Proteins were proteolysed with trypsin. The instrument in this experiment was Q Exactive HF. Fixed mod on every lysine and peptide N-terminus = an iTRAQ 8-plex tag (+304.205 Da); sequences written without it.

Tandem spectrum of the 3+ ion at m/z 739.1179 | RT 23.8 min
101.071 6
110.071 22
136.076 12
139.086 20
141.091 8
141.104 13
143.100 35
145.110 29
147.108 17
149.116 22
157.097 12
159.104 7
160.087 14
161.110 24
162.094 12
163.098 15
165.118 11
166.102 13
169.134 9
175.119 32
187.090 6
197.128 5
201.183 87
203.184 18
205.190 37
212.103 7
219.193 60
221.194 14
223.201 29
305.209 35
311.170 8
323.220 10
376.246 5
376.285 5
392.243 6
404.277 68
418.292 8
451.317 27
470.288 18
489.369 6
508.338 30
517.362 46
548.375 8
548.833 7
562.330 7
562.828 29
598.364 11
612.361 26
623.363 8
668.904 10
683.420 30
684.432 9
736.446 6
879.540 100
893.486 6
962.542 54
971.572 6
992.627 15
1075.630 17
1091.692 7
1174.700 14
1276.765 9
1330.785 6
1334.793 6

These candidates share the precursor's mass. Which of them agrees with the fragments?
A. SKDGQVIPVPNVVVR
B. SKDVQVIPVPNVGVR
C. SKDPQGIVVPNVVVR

A: SKDGQVIPVPNVVVR. b and y ion matches: 12 for A, 5 for B and 7 for C.

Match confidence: 0.99
Peak annotations: 101.071 -> imm Q, 175.119 -> y1, 305.209 -> cleaved tag, 311.170 -> int VPN, 392.243 -> b1, 470.288 -> b3^2, 562.828 -> b5^2, 612.361 -> b6^2, 668.904 -> b7^2, 683.420 -> y6, 879.540 -> y8, 971.572 -> b13^2, 992.627 -> y9, 1091.692 -> y10, 1276.765 -> y12